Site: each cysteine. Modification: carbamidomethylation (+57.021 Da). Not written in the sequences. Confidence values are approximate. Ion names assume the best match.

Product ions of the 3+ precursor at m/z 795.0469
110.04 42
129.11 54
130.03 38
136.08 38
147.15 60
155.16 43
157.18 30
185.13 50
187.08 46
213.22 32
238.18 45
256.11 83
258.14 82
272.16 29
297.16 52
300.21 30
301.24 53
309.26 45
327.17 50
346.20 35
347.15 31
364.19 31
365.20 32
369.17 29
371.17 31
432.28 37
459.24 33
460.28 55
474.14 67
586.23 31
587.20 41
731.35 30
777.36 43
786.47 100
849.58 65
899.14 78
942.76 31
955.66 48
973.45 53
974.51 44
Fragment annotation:
mz,ion
147.15,y1 +K
432.28,y4 +ATI
973.45,y9
849.58,y15^2
899.14,y16^2 +V
955.66,y17^2 +L
155.16,b2 +(+26)-AG
256.11,b3 +T
327.17,b4 +A
474.14,b5 +M(ox)
587.20,b6 +L
129.11,y1-H2O
110.04,imm(H)
136.08,imm(Y)
Leading candidate: (+26)-AGTAM(ox)LVDDYGHHPTEVDATIK - 40% / other - 60%

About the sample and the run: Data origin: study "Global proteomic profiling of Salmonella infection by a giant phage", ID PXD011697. Sample origin: Salmonella phage SPN3US. Experimental condition: material: cells; medium: M9CA medium with glucose. Proteolysis: trypsin. Mass spectrometer: Orbitrap Fusion Lumos. Fragment m/z values are accurate only to about 0.5.